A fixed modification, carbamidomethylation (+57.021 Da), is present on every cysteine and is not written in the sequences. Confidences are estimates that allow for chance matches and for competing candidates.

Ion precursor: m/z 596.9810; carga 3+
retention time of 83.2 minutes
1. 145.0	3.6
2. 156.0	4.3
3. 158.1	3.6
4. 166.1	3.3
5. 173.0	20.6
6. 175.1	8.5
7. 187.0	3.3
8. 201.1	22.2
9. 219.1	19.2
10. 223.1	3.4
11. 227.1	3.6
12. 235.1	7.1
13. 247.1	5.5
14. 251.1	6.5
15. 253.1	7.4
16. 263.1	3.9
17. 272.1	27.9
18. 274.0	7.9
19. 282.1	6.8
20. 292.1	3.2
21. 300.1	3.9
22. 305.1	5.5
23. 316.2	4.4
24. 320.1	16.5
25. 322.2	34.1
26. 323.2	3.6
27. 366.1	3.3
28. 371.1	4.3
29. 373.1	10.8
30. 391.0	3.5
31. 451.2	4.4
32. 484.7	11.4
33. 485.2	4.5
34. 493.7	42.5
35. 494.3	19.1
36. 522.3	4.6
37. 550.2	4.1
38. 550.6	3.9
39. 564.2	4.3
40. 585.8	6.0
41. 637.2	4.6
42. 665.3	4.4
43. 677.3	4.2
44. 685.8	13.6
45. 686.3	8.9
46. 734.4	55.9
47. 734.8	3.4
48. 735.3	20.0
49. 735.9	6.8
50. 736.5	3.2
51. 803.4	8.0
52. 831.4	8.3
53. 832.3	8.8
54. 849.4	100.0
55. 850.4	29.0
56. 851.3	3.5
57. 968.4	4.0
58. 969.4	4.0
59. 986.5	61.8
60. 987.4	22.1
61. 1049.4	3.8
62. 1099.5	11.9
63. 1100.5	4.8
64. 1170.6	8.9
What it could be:
1. GDFVSLALHN(+0.98)GLLEFR (prob. 99%)
Mods: deamidation on N10; Monoisotopic mass: 1787.9206 Da; Mass error: +0.3 ppm; Intensity explained: 66%; Bond coverage: 12 of 15; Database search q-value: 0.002; Observed mass: 1787.921 Da
Assignments: y1 (175.1); y2 (322.2); y3 (451.2); y4 (564.2); y6 (734.4); y7 (849.4); y8 (986.5); y8 2+ (493.7); y9 (1099.5); y9 2+ (550.2); y10 (1170.6); y10 2+ (585.8); y12 2+ (685.8); b2 (173.0); b3 (320.1); b8 (803.4); y1-NH3 (158.1); y2-NH3 (305.1); y7-H2O (831.4); y7-NH3 (832.3); y8-H2O (968.4); a2 (145.0); a3 (292.1); y8-H2O 2+ or y13-H2O 3+ (484.7); y7 M+1 (850.4); y8 M+1 (987.4); y9 M+1 (1100.5)

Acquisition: Protease used: trypsin. MS2 fragmentation method: HCD. MS2 resolution: low (0.5 m/z tolerance).